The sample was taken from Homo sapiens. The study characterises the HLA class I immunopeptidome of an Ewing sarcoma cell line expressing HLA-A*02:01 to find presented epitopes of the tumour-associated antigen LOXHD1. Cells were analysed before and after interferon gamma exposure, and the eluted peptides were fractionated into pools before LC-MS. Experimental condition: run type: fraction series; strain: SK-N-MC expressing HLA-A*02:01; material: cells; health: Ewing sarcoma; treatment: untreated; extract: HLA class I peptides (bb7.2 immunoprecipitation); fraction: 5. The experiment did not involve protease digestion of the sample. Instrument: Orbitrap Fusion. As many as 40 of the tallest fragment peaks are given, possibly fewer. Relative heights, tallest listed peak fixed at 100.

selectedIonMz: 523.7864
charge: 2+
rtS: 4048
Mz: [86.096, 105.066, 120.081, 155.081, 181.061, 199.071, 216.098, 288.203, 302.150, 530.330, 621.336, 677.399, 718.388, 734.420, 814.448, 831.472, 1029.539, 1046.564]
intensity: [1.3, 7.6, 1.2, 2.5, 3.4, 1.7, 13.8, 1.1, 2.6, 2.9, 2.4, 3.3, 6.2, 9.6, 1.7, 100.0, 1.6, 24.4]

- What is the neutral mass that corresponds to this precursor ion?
  Evaluating 2 × (m/z − 1.00728) gives 1045.558 Da.

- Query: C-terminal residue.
  L/I, leucine or isoleucine.

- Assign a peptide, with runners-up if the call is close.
  SQPGFLERL
How sure: high, 99%

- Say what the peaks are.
  86.096 imm L/I, 120.081 imm F, 155.081 int. PG, 199.071 b2-NH3, 216.098 b2, 288.203 y2, 302.150 int. PGF, 530.330 y4, 677.399 y5, 734.420 y6, 814.448 y7-NH3, 831.472 y7, 1046.564 precursor

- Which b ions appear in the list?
  b2.

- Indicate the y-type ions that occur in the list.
  y2, y4, y5, y6 and y7.